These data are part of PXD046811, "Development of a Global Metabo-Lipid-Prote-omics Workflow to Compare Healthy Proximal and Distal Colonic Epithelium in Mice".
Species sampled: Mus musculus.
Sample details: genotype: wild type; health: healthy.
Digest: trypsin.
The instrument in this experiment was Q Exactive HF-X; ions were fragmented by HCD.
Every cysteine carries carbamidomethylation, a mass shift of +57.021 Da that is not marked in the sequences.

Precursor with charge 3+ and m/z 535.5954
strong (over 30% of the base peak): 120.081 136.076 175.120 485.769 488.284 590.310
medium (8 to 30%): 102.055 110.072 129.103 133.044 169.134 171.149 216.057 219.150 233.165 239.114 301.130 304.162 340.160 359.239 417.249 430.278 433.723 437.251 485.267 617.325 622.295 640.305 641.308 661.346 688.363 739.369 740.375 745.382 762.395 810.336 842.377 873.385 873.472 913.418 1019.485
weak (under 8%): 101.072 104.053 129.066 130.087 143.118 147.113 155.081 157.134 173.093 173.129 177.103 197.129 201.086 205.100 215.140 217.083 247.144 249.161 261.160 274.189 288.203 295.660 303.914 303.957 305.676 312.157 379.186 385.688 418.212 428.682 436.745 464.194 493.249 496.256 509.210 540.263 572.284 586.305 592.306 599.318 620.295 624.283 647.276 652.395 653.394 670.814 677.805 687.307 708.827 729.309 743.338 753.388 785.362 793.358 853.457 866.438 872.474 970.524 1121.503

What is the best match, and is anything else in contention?
1) FVTHTPCTACAAIR (prob. 99%)

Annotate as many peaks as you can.
Imm-H (110.07), Imm-F (120.08), Imm-C(cam) (133.04), y1 (175.12), a2 (219.15), b2 (247.14), y2 (288.20), y5 2+ (295.66), THT internal (340.16), y3 (359.24), y4 (430.28), b5 (586.31), y5 (590.31), y11-H2O 2+ (620.30), y6 (661.35), y12-H2O 2+ (670.81), y7 (762.40), y9 (1019.49)

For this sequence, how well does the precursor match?
The calculated m/z equals 535.5939; accordingly, the error equals +2.8 ppm.

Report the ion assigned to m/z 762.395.
m/z 762.395: y7, the last 7 residues (TACAAIR), charge 1+.